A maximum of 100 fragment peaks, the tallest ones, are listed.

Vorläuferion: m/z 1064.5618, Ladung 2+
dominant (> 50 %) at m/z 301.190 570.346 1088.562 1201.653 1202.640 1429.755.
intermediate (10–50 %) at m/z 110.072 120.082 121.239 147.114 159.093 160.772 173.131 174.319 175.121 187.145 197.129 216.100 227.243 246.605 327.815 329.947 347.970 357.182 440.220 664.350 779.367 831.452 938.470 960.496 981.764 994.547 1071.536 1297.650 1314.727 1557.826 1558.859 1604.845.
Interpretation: LENTLQDIIQENFPNLAR 0.90
PTMs: none
Chemical formula: C93H150N26O31
Theoretical neutral mass: 2127.0960 Da
Matched intensity: 53%
Bonds covered: 10 of 17
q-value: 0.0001
Protein match: LINE-1 retrotransposable element ORF1 protein (L1RE1, Q9UN81)
Position in protein: 174-191
Precursor neutral mass: 2127.109 Da
Residues whose order the peaks leave open: L1-N3, T4-L5, N12-F13, P14-A17
Peak assignments: imm F 120.082 | y1 175.121 | int. NT 216.100 | b3 357.182 | b4-H2O 440.220 | y5 570.346 | y7 831.452 | y8 960.496 | y9-NH3 1071.536 | y9 1088.562 | y10 1201.653 | b11 1297.650 | y11 1314.727 | y12 1429.755 | y13 1557.826

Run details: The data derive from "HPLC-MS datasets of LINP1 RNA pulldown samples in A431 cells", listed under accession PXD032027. This one is from Homo sapiens. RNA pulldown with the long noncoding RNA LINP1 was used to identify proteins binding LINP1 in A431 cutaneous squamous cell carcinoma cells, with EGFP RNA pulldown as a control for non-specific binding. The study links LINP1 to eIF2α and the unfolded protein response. Experimental condition: strain: A431; extract: RNA pulldown, in-gel tryptic digest. The enzyme used for digestion was trypsin. How were the spectra acquired? On Orbitrap Fusion, using HCD.